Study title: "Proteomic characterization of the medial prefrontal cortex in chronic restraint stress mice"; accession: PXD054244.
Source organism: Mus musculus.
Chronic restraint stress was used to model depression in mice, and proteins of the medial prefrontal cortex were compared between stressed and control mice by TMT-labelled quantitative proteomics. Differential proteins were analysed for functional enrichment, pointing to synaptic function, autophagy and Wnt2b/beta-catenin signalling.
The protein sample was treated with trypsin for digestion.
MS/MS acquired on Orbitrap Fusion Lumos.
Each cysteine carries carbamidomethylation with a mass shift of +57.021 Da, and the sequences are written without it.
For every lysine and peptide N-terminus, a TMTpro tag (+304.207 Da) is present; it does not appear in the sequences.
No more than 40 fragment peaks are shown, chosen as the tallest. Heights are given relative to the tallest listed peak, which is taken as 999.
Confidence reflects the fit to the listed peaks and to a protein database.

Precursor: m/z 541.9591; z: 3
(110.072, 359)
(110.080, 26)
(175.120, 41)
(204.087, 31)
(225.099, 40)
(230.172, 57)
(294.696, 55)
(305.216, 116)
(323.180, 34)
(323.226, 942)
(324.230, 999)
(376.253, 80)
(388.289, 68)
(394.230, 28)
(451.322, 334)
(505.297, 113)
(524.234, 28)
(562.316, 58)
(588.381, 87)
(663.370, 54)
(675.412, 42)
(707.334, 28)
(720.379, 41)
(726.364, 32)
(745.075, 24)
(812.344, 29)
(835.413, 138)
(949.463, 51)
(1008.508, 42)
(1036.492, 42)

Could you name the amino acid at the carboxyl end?
Lysine [K].

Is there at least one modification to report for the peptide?
No, none.

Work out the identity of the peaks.
110.072 → immonium H
294.696 → y2++
305.216 → cleaved tag
376.253 → b1
451.322 → y1
505.297 → b2
562.316 → b3
588.381 → y2
663.370 → b4
675.412 → y3
720.379 → b5
835.413 → b6
949.463 → b7
1036.492 → b8

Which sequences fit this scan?
AEGTGDNSHK
ID confidence: very high, 99%

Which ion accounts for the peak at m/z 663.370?
m/z: 663.370 | Ion: b4 | Description: the first 4 residues (AEGT), charge 1+

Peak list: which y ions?
y1, y2 and y3.